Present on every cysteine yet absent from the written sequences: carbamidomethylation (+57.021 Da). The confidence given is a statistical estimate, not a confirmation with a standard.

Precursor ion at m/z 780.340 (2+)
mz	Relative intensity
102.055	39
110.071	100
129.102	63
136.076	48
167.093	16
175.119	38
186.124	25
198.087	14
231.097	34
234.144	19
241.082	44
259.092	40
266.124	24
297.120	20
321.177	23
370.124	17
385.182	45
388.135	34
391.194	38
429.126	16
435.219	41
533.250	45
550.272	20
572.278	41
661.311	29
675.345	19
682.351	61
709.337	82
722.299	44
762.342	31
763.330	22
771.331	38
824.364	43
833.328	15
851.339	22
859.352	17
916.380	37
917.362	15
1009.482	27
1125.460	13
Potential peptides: {"EEEYGKN(+0.98)HHNSSK": "very high"}
PTMs: deamidation on N7; Matched intensity: 59%; Protein: Filaggrin (FLG, P20930); Location: 170-182; Species: Homo sapiens; Neutral mass: 1558.665 Da
Marked peaks: a1 102.055 | immonium H 110.071 | y1-H2O 129.102 | immonium Y 136.076 | internal GK 186.124 | a2 231.097 | y2 234.144 | b2-H2O 241.082 | b2 259.092 | y3 321.177 | b3-H2O 370.124 | b3 388.135 | y4 435.219 | y5 572.278 | y6 709.337 | precursor-H2O²⁺ 771.331 | y7 824.364 | b7-H2O 833.328 | b7 851.339 | y9 1009.482 | b9 1125.460

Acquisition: Origin (species): Homo sapiens. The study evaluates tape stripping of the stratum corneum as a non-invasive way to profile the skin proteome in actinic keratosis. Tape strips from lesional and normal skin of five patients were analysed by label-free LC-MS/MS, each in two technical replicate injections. Conditions of this sample: material: skin stratum corneum (tape strip); clinical group: actinic keratosis lesion. Proteins were cut into peptides with trypsin. Precursors were fragmented using HCD; instrument: Q Exactive.